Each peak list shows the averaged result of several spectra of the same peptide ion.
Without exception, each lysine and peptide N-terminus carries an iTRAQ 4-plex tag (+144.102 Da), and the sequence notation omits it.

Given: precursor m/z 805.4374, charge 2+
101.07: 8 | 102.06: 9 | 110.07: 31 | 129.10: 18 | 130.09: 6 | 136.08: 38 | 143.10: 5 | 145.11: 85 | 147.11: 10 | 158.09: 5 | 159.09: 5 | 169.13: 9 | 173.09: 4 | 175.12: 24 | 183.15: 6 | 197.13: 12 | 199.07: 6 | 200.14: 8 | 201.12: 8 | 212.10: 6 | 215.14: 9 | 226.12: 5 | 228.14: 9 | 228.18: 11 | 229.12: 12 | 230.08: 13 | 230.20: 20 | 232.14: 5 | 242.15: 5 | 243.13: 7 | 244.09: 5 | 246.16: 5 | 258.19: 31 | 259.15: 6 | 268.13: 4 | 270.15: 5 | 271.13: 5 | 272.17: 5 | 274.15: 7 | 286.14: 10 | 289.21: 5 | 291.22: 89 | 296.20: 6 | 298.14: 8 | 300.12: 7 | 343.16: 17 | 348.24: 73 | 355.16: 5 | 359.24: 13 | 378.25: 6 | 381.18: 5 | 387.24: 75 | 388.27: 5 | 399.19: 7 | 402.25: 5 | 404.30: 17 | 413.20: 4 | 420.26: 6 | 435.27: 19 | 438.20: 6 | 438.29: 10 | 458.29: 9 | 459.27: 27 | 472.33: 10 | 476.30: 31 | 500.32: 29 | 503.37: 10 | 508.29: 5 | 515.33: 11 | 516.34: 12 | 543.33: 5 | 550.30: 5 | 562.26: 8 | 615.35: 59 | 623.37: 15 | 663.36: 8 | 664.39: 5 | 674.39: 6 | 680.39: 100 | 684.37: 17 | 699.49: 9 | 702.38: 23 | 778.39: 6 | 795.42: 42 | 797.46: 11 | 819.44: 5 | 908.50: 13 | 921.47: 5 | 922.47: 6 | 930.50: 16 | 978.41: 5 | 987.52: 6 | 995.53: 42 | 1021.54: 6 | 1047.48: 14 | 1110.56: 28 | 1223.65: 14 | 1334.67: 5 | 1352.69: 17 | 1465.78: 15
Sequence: IEIDSIDGFQGK (high, 99%)
Modified residues: only the fixed ones | Elemental formula: C66[13C]6H116N16[15N]2O23 | Monoisotopic mass: 1608.8603 Da | Explained intensity: 64%
Identified fragments: 101.07 -> Q immonium | 102.06 -> E immonium | 145.11 -> intact tag | 201.12 -> internal SI | 215.14 -> internal EI-CO | 229.12 -> internal ID | 230.20 -> a(1) | 243.13 -> internal EI | 258.19 -> b(1) | 286.14 -> internal IDG | 291.22 -> y(1) | 348.24 -> y(2) | 359.24 -> a(2) | 387.24 -> b(2) | 458.29 -> y(3)-H2O | 459.27 -> y(3)-NH3 | 472.33 -> a(3) | 476.30 -> y(3) | 500.32 -> b(3) | 615.35 -> b(4) | 623.37 -> y(4) | 663.36 -> y(5)-NH3 | 674.39 -> a(5) | 680.39 -> y(5) | 684.37 -> b(5)-H2O | 702.38 -> b(5) | 778.39 -> y(6)-NH3 | 795.42 -> y(6) | 797.46 -> b(6)-H2O | 908.50 -> y(7) | 930.50 -> b(7) | 987.52 -> b(8) | 995.53 -> y(8) | 1110.56 -> y(9) | 1223.65 -> y(10) | 1334.67 -> y(11)-H2O | 1352.69 -> y(11)

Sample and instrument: Sample organism: Plasmodium falciparum. Peptides were fragmented with HCD.